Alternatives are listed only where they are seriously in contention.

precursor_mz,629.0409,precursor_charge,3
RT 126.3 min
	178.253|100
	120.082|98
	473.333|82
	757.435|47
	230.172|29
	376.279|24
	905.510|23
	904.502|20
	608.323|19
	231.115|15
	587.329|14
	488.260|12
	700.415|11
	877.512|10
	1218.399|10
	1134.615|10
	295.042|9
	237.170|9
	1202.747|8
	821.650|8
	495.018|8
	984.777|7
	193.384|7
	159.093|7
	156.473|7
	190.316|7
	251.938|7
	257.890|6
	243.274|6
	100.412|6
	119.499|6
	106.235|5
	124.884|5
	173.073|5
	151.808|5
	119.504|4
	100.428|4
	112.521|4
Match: [+229.1629]-EEVLGFFTFLPK[+229.1629] (confidence 0.99)
PTMs: a TMT 6/10/11-plex tag on the N-terminus and a TMT 6/10/11-plex tag on K12
Calculated mass: 1884.0803 Da
Matched intensity: 53%
Bond coverage: 7 of 11
Order not fixed by the main ion series: E1-E2, F7-L10
Ion assignments:
	178.253|100 <?>
	120.082|98 <imm F>
	473.333|82 <y2>
	757.435|47 <b5>
	230.172|29 <cleaved tag>
	376.279|24 <y1>
	905.510|23 <?>
	904.502|20 <b6>
	608.323|19 <?>
	231.115|15 <?>
	587.329|14 <b3>
	488.260|12 <b2>
	700.415|11 <b4>
	877.512|10 <?>
	1218.399|10 <?>
	1134.615|10 <b8-H2O>
	295.042|9 <?>
	237.170|9 <y2++>
	1202.747|8 <?>
	821.650|8 <?>
	495.018|8 <?>
	984.777|7 <?>
	193.384|7 <?>
	159.093|7 <?>
	156.473|7 <?>
	190.316|7 <?>
	251.938|7 <?>
	257.890|6 <?>
	243.274|6 <?>
	100.412|6 <?>
	119.499|6 <?>
	106.235|5 <?>
	124.884|5 <?>
	173.073|5 <?>
	151.808|5 <?>
	119.504|4 <?>
	100.428|4 <?>
	112.521|4 <?>

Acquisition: Species of origin: Desulfitobacterium hafniense DCB-2. The sample: strain: DCB-2; material: cells; extract: OFF-Gel peptide fraction; fraction: 02. Enzymatic digestion was performed using trypsin. MS instrument: Orbitrap Fusion Lumos | fragmentation: HCD.